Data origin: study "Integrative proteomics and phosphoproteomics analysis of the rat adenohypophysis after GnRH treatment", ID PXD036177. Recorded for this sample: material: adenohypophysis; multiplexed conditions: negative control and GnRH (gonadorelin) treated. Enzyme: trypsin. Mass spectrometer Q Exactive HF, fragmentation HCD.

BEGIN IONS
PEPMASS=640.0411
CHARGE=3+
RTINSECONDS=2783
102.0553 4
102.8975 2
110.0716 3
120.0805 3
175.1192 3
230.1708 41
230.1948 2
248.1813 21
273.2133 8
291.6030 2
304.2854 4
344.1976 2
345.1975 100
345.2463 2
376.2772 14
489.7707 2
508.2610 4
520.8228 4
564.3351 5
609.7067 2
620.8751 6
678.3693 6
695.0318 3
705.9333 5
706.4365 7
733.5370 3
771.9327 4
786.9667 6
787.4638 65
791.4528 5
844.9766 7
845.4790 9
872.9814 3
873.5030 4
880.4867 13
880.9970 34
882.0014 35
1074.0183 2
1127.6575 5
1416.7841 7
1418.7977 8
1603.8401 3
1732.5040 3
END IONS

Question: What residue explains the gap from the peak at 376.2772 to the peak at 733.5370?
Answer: The spacing of 357.2598 matches lysine (K) with a TMT 6/10/11-plex tag, whose residue mass is 357.2579.

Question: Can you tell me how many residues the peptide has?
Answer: Peptide length = 10 residues.

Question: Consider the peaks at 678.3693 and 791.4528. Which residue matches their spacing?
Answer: The peaks are 113.0835 apart, matching leucine or isoleucine (L/I) with residue mass 113.0841.

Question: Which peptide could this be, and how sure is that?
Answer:
* [+229.1629]-N[+0.9840]YGLLSC[+57.0215]FK[+229.1629]K[+229.1629] 0.99

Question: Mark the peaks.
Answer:
| m/z | ion |
|---|---|
| 120.08 | imm. F |
| 230.17 | tag ion |
| 345.20 | b1 |
| 376.28 | y1 |
| 508.26 | b2 |
| 520.82 | y4++ |
| 564.34 | y5++ |
| 620.88 | y6++ |
| 678.37 | b4 |
| 705.93 | y8++ |
| 706.44 | y8++ isotope |
| 733.54 | y2 |
| 771.93 | b9++ |
| 787.46 | y9++ |
| 791.45 | b5 |
| 1127.66 | y5 |

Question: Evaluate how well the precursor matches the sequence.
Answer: Calculated m/z 640.0407 implies an error of +0.6 ppm.

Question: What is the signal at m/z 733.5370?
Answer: It is y2 at m/z 733.5370: the last 2 residues (KK), charge 1+.

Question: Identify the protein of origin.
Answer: Somatotropin (Gh1, P01244), residues 183 to 192.